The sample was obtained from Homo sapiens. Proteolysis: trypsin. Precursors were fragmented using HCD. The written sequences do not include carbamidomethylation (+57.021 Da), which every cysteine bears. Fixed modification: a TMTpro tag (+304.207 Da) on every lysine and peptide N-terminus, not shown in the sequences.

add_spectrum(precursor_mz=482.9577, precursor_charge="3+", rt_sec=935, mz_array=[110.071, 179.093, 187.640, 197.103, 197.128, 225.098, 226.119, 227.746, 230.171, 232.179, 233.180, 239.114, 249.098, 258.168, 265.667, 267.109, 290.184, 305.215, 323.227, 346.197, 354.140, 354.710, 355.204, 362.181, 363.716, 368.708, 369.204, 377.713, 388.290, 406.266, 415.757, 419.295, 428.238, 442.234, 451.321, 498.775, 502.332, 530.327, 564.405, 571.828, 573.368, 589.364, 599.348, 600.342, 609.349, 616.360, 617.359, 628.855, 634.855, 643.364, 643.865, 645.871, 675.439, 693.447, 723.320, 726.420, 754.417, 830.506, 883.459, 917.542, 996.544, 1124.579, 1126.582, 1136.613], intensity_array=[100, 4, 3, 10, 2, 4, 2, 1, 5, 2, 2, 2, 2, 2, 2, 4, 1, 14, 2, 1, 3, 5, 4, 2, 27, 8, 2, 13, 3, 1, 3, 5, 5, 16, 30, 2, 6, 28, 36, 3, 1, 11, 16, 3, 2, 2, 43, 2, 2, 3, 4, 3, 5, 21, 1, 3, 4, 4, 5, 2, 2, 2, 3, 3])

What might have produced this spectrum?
{"PQSHELK": "98%"}

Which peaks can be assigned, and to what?
110.071: imm H, 617.359: b3, 564.405: y2, 451.321: y1, 530.327: b2, 693.447: y3, 442.234: b5 2+, 599.348: b3-H2O, 305.215: intact tag, 377.713: b4 2+, 589.364: a3, 197.103: int(SH-CO), 368.708: b4-H2O 2+, 502.332: a2, 883.459: b5, 675.439: y3-H2O, 225.098: int(SH), 267.109: int(HE), 754.417: b4, 830.506: y4, 354.140: int(SHE), 726.420: a4, 415.757: y4 2+, 917.542: y5, 498.775: b6 2+, 239.114: int(HE-CO), 996.544: b6, 249.098: int(HE-H2O)

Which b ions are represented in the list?
b2, b3, b4, b5 and b6.